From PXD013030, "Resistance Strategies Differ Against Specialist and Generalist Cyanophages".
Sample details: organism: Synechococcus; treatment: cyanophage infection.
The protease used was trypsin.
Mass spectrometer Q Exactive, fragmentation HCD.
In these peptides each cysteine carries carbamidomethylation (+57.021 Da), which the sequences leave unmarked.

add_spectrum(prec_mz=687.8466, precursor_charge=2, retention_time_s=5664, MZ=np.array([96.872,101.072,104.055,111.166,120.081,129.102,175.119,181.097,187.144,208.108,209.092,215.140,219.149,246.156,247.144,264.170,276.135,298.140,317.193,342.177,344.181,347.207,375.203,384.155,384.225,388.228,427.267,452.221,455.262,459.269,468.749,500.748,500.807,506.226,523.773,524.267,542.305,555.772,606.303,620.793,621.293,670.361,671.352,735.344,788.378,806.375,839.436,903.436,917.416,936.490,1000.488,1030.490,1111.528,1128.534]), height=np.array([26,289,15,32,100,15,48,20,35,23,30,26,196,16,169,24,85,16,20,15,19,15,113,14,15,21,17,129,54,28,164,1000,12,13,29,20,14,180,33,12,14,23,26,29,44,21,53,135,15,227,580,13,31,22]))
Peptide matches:
  VFQPPAEM(+15.99)AAAAR 0.99
Monoisotopic mass: 1373.6762 Da
Precursor error: +1.8 ppm
Intensity explained: 88%
Observed mass: 1373.679 Da
Stretches of unproven order: V1-F2
Annotation:
- 175.119: y_1+
- 246.156: y_2+
- 317.193: y_3+
- 388.228: y_4+
- 459.269: y_5+
- 606.303: y_6+
- 735.344: y_7+
- 806.375: y_8+
- 903.436: y_9+
- 452.221: y_9++
- 1000.488: y_10+
- 500.748: y_10++
- 247.144: b_2+
- 375.203: b_3+
- 542.305: y_6-CH4SO+
- 671.352: y_7-CH4SO+
- 788.378: y_8-H2O+
- 839.436: y_9-CH4SO+
- 936.490: y_10-CH4SO+
- 468.749: y_10-CH4SO++
- 555.772: y_11-H2O++
- 1111.528: b_11-H2O+
- 219.149: a_2+
- 347.207: a_3+
- 276.135: int(FQ)
- 298.140: int(PAE)
- 101.072: imm. Q
- 104.055: imm. M
- 120.081: imm. F